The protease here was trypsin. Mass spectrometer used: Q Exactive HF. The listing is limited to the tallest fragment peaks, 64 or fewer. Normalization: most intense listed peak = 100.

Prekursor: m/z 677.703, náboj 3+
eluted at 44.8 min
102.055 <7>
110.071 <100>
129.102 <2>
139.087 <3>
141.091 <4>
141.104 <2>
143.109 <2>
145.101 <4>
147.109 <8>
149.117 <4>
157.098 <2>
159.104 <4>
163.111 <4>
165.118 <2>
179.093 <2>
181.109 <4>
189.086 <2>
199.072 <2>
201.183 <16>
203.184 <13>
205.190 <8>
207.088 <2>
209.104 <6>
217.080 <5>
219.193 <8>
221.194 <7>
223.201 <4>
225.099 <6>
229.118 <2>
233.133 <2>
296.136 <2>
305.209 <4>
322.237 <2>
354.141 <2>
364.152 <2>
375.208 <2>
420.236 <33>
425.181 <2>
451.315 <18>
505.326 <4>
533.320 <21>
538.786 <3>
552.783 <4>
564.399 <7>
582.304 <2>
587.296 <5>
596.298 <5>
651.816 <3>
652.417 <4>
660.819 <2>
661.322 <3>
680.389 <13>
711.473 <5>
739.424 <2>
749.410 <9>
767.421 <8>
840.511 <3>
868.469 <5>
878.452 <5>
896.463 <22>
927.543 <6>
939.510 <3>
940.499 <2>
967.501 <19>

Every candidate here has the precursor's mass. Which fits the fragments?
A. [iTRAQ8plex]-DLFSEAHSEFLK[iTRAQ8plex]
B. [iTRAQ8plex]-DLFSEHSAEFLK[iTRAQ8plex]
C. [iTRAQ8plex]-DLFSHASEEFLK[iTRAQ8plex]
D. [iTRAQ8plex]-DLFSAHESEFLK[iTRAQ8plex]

Answer A: [iTRAQ8plex]-DLFSEAHSEFLK[iTRAQ8plex].

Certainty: confident, 99%
Matched peaks: 102.055 (E immonium), 110.071 (H immonium), 181.109 (int. AH-CO), 189.086 (int. SE-CO), 199.072 (int. SE-H2O), 207.088 (int. HS-H2O), 209.104 (int. AH), 217.080 (int. SE), 225.099 (int. HS), 296.136 (int. AHS), 305.209 (tag ion), 354.141 (int. HSE), 420.236 (b1), 451.315 (y1), 505.326 (a2), 533.320 (b2), 552.783 (b7++), 564.399 (y2), 587.296 (b8-H2O++), 596.298 (b8++), 651.816 (b9-H2O++), 660.819 (b9++), 661.322 (b9++ M+1), 680.389 (b3), 711.473 (y3), 739.424 (a4), 749.410 (b4-H2O), 767.421 (b4), 840.511 (y4), 868.469 (a5), 878.452 (b5-H2O), 896.463 (b5), 927.543 (y5), 939.510 (a6), 967.501 (b6)